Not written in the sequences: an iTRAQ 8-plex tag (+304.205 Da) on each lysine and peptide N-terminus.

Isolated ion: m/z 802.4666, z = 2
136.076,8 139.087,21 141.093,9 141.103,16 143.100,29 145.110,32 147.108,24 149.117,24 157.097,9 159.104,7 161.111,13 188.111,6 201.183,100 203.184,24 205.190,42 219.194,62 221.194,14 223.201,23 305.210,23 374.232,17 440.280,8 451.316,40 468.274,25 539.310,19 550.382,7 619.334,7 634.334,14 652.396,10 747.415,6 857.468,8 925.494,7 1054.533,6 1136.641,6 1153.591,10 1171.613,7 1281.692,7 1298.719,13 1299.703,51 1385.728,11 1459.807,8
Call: YALTGDEVK
Reliability: very likely, 90%
PTMs: only the fixed ones; Chemical formula: C58[13C]14H118N16[15N]2O22; Precursor mass error: +6.7 ppm; Cleavages seen: 6 of 8; Protein match: 40S ribosomal protein S4 (A0A3Q1EM41); Location: 54-62; Species: Acanthochromis polyacanthus; Neutral mass: 1602.919 Da; Order not shown by the fragments: T4-D6
Assigned peaks:
136.076,8 [imm Y] 139.087,21 [unknown] 141.093,9 [unknown] 141.103,16 [unknown] 143.100,29 [unknown] 145.110,32 [unknown] 147.108,24 [unknown] 149.117,24 [unknown] 157.097,9 [unknown] 159.104,7 [unknown] 161.111,13 [unknown] 188.111,6 [unknown] 201.183,100 [unknown] 203.184,24 [unknown] 205.190,42 [unknown] 219.194,62 [unknown] 221.194,14 [unknown] 223.201,23 [unknown] 305.210,23 [whole tag] 374.232,17 [unknown] 440.280,8 [a1+] 451.316,40 [y1+] 468.274,25 [b1+] 539.310,19 [b2+] 550.382,7 [y2+] 619.334,7 [unknown] 634.334,14 [unknown] 652.396,10 [b3+] 747.415,6 [unknown] 857.468,8 [unknown] 925.494,7 [b6+] 1054.533,6 [b7+] 1136.641,6 [y8+] 1153.591,10 [b8+] 1171.613,7 [unknown] 1281.692,7 [unknown] 1298.719,13 [unknown] 1299.703,51 [unknown] 1385.728,11 [unknown] 1459.807,8 [unknown]

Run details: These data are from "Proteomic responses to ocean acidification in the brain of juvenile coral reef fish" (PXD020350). This one is from Acanthochromis polyacanthus. Conditions of this sample: material: whole brain; time: juvenile, 5 weeks old; extract: protein, tryptic peptides, SCX fractionated; mixed channels: control and elevated CO2 (short-term, long-term, inter-generational) for sensitive and tolerant parental phenotypes. Cleaved with trypsin. Acquisition was done on Q Exactive HF.